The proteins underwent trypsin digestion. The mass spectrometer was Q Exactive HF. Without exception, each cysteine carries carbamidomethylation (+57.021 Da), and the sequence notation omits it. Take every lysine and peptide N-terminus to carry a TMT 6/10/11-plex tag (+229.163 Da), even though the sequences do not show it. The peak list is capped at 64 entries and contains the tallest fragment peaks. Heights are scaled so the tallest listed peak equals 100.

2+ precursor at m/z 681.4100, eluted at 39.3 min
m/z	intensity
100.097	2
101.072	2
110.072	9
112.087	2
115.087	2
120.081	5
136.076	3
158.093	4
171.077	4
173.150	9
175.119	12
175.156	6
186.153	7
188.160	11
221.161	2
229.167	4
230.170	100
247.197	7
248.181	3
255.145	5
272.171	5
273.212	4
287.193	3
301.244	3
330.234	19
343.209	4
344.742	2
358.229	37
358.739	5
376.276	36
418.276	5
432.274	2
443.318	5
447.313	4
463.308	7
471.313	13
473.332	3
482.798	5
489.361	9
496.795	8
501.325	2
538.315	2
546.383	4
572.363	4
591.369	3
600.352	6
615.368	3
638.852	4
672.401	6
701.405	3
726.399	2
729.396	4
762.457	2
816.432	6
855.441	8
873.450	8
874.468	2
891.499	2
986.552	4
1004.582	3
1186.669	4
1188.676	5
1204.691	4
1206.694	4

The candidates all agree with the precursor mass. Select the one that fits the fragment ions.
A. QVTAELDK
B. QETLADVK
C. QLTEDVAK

Choice C (QLTEDVAK). The counts of b and y ions that match are 4 for A, 5 for B and 10 for C.

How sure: 99%
Annotation: 376.276 y1; 447.313 y2; 546.383 y3; 891.499 y6; 1004.582 y7; 358.229 b1; 471.313 b2; 572.363 b3; 701.405 b4; 816.432 b5; 874.468 y6-NH3; 330.234 a1; 443.318 a2; 672.401 precursor-H2O++; 101.072 Imm-Q; 230.170 tag ion